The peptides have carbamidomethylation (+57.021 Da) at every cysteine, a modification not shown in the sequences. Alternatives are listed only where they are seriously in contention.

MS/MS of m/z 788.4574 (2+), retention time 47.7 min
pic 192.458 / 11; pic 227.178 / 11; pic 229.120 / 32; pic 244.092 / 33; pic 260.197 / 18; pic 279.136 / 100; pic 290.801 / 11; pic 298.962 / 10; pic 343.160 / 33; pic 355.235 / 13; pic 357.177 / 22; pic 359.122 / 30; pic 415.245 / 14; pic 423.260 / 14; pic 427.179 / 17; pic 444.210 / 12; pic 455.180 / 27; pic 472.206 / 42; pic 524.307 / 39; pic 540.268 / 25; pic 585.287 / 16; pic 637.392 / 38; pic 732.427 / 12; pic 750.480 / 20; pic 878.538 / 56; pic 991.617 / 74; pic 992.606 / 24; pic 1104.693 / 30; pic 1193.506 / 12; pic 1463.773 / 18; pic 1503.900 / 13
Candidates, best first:
1. IDNELIQILTYLK (prob. 0.99)
Theoretical neutral mass: 1574.8920 Da | Mass error: +5.3 ppm | Explained intensity: 66% | Cleavages seen: 10 of 12 | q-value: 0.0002 | Residues the ladder does not order: I1-D2, L12-K13
Fragment matches: 260.197: y2, 423.260: y3, 524.307: y4, 637.392: y5, 750.480: y6, 878.538: y7, 991.617: y8, 1104.693: y9, 229.120: b2, 343.160: b3, 472.206: b4, 585.287: b5, 455.180: b4-NH3, 444.210: a4, 244.092: internal NE, 355.235: internal LIQ, 357.177: internal NEL, 359.122: internal DNE

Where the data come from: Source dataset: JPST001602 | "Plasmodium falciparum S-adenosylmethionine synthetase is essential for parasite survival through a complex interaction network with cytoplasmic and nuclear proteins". Sample conditions: organism: Plasmodium falciparum; strain: NF54; extract: streptavidin pull-down of biotinylated proteins; method: nanoLC-MS/MS Orbitrap Exploris 480 DDA positive mode. Proteolysis: trypsin. Fragmentation | HCD.